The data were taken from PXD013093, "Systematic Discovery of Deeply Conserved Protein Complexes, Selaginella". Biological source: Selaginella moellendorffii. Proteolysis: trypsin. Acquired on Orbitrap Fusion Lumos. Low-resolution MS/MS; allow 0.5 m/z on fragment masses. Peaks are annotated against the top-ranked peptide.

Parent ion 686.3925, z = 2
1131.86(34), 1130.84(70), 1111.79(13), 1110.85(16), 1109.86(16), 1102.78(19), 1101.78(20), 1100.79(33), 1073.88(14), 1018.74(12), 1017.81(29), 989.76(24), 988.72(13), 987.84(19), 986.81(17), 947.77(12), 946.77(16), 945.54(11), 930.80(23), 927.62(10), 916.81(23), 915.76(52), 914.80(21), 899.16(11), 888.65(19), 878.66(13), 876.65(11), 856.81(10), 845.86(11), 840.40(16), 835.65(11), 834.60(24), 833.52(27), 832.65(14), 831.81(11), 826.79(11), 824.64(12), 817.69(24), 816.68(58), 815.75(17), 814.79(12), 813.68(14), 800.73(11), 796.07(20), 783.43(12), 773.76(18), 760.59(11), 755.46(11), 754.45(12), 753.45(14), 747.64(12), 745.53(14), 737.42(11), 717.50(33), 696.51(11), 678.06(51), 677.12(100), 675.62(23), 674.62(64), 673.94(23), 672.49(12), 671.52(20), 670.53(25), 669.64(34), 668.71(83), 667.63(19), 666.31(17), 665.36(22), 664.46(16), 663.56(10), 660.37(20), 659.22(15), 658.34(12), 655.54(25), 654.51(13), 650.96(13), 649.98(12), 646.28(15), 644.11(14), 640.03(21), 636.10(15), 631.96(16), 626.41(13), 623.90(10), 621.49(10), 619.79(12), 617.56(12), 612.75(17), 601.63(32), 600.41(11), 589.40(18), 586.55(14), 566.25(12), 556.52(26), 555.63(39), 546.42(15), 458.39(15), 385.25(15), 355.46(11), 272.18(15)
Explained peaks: y_6 717.50; y_7 816.68; y_8 915.76; y_9 986.81; y_10 1073.88; y_11 2+ 601.63; b_7 655.54; b_11 1100.79; y_7 isotope 817.69; y_8 isotope 916.81; b_11 isotope 1101.78
Putative peptide: IGQSAVVQFGLPR
Confidence in the match: 99%
Not ruled out: none close
Monoisotopic mass: 1370.7670 Da
Mass error: +2.5 ppm
Precursor neutral mass: 1370.770 Da
Order taken from the database: I1-G2, Q8-L11, P12-R13